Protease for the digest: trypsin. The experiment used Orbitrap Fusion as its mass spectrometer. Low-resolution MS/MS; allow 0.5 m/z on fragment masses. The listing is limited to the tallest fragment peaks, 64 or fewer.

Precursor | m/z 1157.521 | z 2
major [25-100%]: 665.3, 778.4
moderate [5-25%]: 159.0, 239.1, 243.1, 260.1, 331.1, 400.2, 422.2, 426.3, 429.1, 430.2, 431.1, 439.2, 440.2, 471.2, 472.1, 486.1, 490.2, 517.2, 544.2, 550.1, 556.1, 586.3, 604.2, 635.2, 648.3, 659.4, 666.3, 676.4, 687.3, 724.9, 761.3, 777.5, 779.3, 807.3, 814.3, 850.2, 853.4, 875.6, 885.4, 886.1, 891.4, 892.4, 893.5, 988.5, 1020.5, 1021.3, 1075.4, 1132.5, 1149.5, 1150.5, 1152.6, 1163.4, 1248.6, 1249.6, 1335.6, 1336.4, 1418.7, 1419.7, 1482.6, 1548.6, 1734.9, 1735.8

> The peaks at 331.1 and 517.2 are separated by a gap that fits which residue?
Here the gap is 186.1, a match for tryptophan (W) with its residue mass of 186.1.

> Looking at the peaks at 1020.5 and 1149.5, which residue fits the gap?
The gap amounts to 129.0; the matching residue is glutamate (E) at residue mass 129.0.

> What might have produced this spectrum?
{"GSDAWWEM[Oxidation]SVEELLPETYR": "99%"}

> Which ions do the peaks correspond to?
{"y3 +TYR": 439.2, "y5 +PE": 665.3, "y6 +L": 778.4, "y7 +L": 891.4, "y8 +E": 1020.5, "y9 +E": 1149.5, "y10 +V": 1248.6, "y11 +S": 1335.6, "y12 +M[Oxidation]": 1482.6, "b3 +GSD": 260.1, "b4 +A": 331.1, "b5 +W": 517.2, "y3-17": 422.2, "y4-18": 550.1, "y5-17": 648.3, "y6-17": 761.3, "y9-17": 1132.5, "b7-18": 814.3, "imm(W)": 159.0, "y5 M+1": 666.3, "y6 M+1": 779.3, "y8 M+1": 1021.3, "y9 M+1": 1150.5}

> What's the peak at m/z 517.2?
You are looking at b5 at m/z 517.2, which corresponds to the first 5 residues (GSDAW), charge 1+.

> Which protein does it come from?
Isoleucine--tRNA ligase (ileS, Q10YK7), residues 511 to 529.

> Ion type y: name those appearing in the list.
y3, y5, y6, y7, y8, y9, y10, y11 and y12.

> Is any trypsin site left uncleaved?
Missed cleavages: none.